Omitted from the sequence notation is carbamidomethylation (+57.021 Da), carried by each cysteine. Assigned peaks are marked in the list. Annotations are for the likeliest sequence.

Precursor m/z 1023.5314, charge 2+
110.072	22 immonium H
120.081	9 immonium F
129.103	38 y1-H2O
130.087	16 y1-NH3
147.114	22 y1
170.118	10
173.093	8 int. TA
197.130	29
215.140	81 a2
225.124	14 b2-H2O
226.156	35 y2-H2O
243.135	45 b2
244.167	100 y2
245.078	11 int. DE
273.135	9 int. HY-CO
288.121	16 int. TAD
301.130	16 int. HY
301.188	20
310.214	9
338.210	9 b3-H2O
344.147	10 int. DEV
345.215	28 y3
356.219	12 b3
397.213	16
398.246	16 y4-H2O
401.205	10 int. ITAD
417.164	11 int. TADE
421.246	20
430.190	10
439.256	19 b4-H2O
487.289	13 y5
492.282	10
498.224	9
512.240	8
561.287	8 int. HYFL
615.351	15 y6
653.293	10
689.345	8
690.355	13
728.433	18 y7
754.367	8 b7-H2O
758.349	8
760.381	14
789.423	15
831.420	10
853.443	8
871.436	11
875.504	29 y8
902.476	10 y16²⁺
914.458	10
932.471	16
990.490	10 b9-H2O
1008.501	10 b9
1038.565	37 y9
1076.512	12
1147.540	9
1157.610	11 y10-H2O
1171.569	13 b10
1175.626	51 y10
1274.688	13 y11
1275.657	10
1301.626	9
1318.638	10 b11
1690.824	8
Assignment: EIITADEVHYFLQAATPK
Probability: 99%
PTMs: none
Elemental formula: C94H144N22O29
Theoretical neutral mass: 2045.0470 Da
Backbone bonds with an ion: 12 of 17
Protein: Pleckstrin (PLEK, P08567)
Residues: 316-333
Taxon: Homo sapiens
Order not fixed by the main ion series: E1-I2, T4-E7

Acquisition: Source species: Homo sapiens. Ion dissociation was performed by HCD.